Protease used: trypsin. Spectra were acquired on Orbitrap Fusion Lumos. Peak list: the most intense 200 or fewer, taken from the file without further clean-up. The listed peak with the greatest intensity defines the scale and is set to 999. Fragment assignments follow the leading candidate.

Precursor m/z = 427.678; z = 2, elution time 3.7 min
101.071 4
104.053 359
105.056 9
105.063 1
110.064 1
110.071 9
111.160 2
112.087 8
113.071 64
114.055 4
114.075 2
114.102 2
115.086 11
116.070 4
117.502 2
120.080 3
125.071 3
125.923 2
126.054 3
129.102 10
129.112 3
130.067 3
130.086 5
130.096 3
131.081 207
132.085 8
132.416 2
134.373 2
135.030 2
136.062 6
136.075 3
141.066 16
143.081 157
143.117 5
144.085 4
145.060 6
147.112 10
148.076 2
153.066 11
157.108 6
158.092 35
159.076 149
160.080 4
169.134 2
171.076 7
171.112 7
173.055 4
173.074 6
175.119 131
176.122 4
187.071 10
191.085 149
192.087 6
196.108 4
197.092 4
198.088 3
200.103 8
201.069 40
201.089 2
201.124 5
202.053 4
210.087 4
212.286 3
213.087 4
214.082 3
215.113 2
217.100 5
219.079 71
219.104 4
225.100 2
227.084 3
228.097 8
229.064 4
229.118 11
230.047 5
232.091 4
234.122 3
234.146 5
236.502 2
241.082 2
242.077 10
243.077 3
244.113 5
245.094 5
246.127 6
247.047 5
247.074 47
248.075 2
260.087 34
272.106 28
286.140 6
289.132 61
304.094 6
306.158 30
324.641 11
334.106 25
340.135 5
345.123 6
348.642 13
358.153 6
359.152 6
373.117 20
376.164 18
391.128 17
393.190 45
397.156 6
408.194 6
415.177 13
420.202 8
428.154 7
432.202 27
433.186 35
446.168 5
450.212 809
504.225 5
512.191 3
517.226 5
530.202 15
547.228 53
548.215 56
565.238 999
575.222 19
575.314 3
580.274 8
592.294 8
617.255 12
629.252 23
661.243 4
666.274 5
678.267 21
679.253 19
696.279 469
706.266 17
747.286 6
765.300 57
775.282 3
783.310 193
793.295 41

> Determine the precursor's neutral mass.
The m/z less the proton mass (1.00728), all multiplied by 2, is 853.341 Da.

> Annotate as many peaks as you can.
- M immonium, 104.053
- M immonium M+1, 105.056
- R-NH3 immonium, 112.087
- R immonium, 129.112
- a2, 131.081
- a2 M+1, 132.085
- b2-H2O, 141.066
- internal-GS, 145.060
- y1-H2O, 157.108
- y1-NH3, 158.092
- b2, 159.076
- b2 M+1, 160.080
- internal-DG, 173.055
- y1, 175.119
- y1 M+1, 176.122
- internal-SM-CO, 191.085
- internal-SM-CO M+1, 192.087
- internal-SM-H2O, 201.069
- internal-SM, 219.079
- internal-DGS-H2O, 242.077
- internal-MD, 247.074
- internal-MD M+1, 248.075
- internal-DGS, 260.087
- b3-H2O, 272.106
- y2-NH3, 289.132
- internal-MDG, 304.094
- y2, 306.158
- internal-SMD, 334.106
- y6 2+, 348.642
- y3-NH3, 376.164
- internal-SMDG, 391.128
- y3, 393.190
- y4-H2O, 432.202
- y4-NH3, 433.186
- y4, 450.212
- y5-H2O, 547.228
- y5-NH3, 548.215
- y5, 565.238
- y6-H2O, 678.267
- y6-NH3, 679.253
- y6, 696.279
- y7-H2O, 765.300
- y7, 783.310

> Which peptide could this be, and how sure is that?
ASMDGSMR
Certainty: 0.99
Competing matches: nothing close